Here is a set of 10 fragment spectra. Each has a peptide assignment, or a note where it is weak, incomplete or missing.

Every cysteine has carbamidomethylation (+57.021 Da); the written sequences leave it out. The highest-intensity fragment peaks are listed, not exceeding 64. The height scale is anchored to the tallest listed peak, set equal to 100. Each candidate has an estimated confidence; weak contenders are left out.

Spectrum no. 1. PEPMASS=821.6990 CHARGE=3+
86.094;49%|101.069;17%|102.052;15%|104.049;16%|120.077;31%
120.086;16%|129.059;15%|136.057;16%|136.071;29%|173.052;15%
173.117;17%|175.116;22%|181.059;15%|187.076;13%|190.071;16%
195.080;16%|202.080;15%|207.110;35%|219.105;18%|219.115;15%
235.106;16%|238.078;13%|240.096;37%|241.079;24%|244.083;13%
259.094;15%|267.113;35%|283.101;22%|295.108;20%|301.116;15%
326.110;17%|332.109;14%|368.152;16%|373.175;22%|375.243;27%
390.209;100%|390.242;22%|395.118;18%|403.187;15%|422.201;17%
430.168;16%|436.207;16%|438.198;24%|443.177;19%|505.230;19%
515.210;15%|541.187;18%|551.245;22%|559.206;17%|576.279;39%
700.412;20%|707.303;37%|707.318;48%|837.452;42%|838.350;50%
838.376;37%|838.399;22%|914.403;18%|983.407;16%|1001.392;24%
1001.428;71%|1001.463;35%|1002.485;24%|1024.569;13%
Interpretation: DGQEEQQVSFNSIYMMADSGAR
Confidence: 0.90
Calculated mass: 2462.0478 Da
Protein: DNA-directed RNA polymerase subunit beta' (rpoC, A6TGP1)
Protein positions: 710-731
Interpreted peaks: 86.094 (imm(L/I)), 175.116 (y1), 283.101 (b3-18), 301.116 (b3), 390.209 (y4), 430.168 (b4), 505.230 (y5), 515.210 (internal QEEQ), 541.187 (b5-18), 559.206 (b5), 576.279 (y6), 707.318 (y7), 838.350 (y8), 914.403 (b8), 983.407 (b9-18), 1001.428 (b9)

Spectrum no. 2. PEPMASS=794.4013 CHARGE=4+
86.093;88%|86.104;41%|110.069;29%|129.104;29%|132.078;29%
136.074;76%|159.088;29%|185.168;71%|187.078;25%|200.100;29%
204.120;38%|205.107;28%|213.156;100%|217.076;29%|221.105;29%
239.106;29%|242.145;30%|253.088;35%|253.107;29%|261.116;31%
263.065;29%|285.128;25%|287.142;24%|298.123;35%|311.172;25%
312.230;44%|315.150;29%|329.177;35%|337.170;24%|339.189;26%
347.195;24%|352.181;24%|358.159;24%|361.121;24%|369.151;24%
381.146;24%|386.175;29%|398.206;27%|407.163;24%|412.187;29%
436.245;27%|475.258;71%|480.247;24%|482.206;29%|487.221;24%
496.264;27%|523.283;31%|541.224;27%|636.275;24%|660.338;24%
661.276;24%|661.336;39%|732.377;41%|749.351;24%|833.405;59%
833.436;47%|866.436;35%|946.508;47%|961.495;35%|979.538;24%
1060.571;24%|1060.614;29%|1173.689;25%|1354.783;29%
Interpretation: IVVIQDHTATLYNEGGIDM[Oxidation]AALTAWQAEK
Confidence: 0.90
Calculated mass: 3173.5703 Da
Interpreted peaks: 110.069 (imm(H)), 129.104 (y1-18), 136.074 (imm(Y)), 185.168 (a2), 213.156 (b2), 312.230 (b3), 329.177 (y3-18), 347.195 (y3), 475.258 (y4), 482.206 (internal QDHT), 661.336 (y5), 732.377 (y6), 833.405 (y7), 946.508 (y8), 961.495 (b18-18(2+)), 1060.571 (b10-18), 1173.689 (b11-18)

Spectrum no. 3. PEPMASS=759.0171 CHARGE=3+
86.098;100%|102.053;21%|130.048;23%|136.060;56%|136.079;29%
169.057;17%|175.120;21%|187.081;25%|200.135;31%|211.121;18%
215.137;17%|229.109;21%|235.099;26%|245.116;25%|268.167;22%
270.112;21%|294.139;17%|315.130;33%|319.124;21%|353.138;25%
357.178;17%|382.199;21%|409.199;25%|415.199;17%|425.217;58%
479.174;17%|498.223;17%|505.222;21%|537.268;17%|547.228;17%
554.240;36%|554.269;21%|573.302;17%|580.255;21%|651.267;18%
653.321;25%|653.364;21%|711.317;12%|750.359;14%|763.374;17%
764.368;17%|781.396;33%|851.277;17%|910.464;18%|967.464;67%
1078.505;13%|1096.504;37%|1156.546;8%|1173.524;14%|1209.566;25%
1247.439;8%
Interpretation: ATIESAGSSDFLEGEQVEYSR
Confidence: 0.90
Calculated mass: 2274.0288 Da
Protein: DNA-directed RNA polymerase subunit beta' (rpoC, A6TGP1)
Protein positions: 1264-1284
Interpreted peaks: 86.098 (imm(L/I)), 136.079 (imm(Y)), 175.120 (y1), 268.167 (b3-18), 315.130 (internal GEQ), 357.178 (internal EQV), 382.199 (y6-18(2+)), 425.217 (y3), 554.269 (y4), 573.302 (b6), 653.321 (y5), 763.374 (y6-18), 764.368 (y6-17), 781.396 (y6), 967.464 (y8), 1078.505 (y9-18), 1096.504 (y9), 1209.566 (y10)

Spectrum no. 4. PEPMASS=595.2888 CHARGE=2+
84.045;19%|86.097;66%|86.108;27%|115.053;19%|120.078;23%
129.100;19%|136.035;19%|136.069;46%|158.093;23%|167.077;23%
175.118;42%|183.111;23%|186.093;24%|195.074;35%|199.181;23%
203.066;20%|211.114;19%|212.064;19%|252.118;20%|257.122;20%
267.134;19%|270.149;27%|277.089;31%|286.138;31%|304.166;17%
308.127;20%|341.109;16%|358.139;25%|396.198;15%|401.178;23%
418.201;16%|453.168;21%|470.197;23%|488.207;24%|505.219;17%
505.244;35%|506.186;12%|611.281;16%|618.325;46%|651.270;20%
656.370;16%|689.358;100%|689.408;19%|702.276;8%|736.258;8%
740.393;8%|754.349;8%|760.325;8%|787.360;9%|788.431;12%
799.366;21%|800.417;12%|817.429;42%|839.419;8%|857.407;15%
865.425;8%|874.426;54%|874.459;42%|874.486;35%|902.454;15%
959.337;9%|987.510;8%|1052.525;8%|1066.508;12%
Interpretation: DSLGQALSGGER
Confidence: 0.90
Calculated mass: 1188.5735 Da
Interpreted peaks: 84.045 (imm(E-18)), 86.097 (imm(L/I)), 158.093 (y1-17), 175.118 (y1), 203.066 (b2), 257.122 (internal GQA), 304.166 (y2), 401.178 (y4-17), 418.201 (y4), 488.207 (y5-17), 505.244 (y5), 618.325 (y6), 689.358 (y7), 817.429 (y8), 857.407 (y9-17), 874.426 (y9), 987.510 (y10)

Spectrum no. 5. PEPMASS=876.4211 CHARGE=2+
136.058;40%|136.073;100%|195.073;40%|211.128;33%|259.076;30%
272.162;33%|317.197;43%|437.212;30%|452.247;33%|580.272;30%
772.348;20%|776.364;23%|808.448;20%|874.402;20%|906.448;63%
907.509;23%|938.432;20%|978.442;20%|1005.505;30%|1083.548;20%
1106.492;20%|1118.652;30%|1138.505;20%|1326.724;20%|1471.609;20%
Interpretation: EM[Oxidation]LEDLVAAAFNDAAR
Confidence: 0.60
Interpreted peaks: 259.076 (b2-18), 317.197 (y3), 906.448 (y9), 1005.505 (y10)

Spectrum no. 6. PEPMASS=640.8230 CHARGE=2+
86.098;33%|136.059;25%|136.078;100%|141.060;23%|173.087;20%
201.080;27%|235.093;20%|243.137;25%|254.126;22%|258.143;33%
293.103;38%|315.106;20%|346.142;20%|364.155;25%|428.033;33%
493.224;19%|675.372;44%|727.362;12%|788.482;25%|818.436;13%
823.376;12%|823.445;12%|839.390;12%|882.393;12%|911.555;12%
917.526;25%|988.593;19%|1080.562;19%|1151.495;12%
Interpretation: EAYEILTDAQK
Confidence: 0.90
Calculated mass: 1279.6296 Da
Protein: Chaperone protein DnaJ (dnaJ, A6T4F5)
Protein positions: 52-62
Interpreted peaks: 86.098 (imm(L/I)), 136.078 (imm(Y)), 258.143 (y2-17), 346.142 (b3-18), 364.155 (b3), 675.372 (y6), 1080.562 (y9)

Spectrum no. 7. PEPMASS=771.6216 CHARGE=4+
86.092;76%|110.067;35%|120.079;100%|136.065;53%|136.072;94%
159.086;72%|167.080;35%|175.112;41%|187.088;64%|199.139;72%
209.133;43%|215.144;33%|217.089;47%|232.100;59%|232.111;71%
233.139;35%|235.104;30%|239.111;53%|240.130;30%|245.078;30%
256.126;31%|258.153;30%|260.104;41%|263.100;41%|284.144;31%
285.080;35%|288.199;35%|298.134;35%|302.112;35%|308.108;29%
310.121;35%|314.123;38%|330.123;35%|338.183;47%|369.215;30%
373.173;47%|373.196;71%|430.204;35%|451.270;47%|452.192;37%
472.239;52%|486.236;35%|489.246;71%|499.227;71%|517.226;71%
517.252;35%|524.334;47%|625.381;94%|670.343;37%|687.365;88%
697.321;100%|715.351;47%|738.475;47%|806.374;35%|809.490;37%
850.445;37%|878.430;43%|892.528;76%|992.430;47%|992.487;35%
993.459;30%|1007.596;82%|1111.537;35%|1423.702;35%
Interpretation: RTDGSPTYNFCVVVDDWDM[Oxidation]AITHVIR
Confidence: 0.90
Calculated mass: 3082.4277 Da
Protein: Glutamate--tRNA ligase (gltX, A6TC43)
Protein positions: 174-199
Interpreted peaks: 120.079 (imm(F)), 209.133 (y5(3+)), 258.153 (b2), 288.199 (y2), 338.183 (internal THV), 430.204 (b4), 499.227 (b5-18), 517.226 (b5), 524.334 (y4), 625.381 (y5), 697.321 (b7-18), 715.351 (b7), 738.475 (y6), 809.490 (y7), 992.430 (b9), 1423.702 (y12-64)

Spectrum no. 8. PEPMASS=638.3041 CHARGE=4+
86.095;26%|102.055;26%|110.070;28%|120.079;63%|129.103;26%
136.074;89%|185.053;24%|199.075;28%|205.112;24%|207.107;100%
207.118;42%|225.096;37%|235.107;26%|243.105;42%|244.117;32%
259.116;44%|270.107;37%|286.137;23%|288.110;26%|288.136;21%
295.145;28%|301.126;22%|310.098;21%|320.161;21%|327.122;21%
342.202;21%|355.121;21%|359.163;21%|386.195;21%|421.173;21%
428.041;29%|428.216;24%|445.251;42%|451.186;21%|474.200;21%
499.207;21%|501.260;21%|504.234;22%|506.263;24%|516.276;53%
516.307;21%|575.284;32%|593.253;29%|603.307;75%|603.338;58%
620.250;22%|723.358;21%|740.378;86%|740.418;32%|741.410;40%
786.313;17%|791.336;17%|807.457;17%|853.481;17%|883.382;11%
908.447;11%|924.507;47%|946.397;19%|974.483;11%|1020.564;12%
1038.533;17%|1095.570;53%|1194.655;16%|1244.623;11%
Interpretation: SFDTAAAYQNETGVGNALHSAGVNR
Confidence: 0.90
Calculated mass: 2549.1895 Da
Interpreted peaks: 86.095 (imm(L/I)), 102.055 (imm(E)), 110.070 (imm(H)), 120.079 (imm(F)), 136.074 (imm(Y)), 235.107 (b2), 445.251 (y4), 451.186 (b4), 575.284 (y17(3+)), 593.253 (b6), 723.358 (y7-17), 740.378 (y7), 853.481 (y8), 924.507 (y9), 1038.533 (y10), 1095.570 (y11), 1194.655 (y12)

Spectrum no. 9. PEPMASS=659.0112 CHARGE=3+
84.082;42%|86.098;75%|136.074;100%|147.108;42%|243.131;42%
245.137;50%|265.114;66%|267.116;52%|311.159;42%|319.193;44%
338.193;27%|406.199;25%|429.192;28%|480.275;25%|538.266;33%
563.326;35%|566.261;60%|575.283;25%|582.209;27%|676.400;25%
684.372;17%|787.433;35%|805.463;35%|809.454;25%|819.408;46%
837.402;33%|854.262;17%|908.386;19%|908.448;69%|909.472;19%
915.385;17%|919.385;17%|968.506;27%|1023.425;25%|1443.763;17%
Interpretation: DALEHVTAAVYEIMLATK
Confidence: 0.99
Calculated mass: 1974.0132 Da
Interpreted peaks: 86.098 (imm(L/I)), 136.074 (imm(Y)), 243.131 (internal LE), 319.193 (y3), 429.192 (b4), 563.326 (y5), 566.261 (b5), 676.400 (y6), 787.433 (y7-18), 805.463 (y7), 819.408 (b8-18), 837.402 (b8), 908.448 (b9), 968.506 (y8)

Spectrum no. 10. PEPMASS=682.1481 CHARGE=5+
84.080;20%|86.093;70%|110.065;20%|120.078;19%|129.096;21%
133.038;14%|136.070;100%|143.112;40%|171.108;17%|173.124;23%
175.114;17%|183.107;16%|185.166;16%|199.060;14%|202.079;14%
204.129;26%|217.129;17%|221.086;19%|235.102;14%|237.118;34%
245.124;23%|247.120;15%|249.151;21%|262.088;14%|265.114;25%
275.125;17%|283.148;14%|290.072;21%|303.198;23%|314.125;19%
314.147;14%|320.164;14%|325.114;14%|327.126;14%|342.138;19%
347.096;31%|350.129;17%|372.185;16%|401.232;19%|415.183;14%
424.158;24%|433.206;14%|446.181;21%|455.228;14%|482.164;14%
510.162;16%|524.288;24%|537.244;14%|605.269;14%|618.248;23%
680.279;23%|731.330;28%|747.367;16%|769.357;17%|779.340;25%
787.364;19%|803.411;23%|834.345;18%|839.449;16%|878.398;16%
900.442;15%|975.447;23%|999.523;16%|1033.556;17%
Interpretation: AVCEGYVYNSIGIVTYLNPFIGHHNGDIVGK
Confidence: 0.60
Interpreted peaks: 84.080 (imm(K-17)), 120.078 (imm(F)), 303.198 (y3), 680.279 (b6), 779.340 (b7), 839.449 (y8)

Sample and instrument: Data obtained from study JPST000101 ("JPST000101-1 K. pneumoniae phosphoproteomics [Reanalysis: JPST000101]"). Origin (species): Klebsiella pneumoniae. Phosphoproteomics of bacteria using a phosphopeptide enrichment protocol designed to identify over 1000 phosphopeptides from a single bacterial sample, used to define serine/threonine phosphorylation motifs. The proteins were cleaved with trypsin. The instrument was TripleTOF 5600.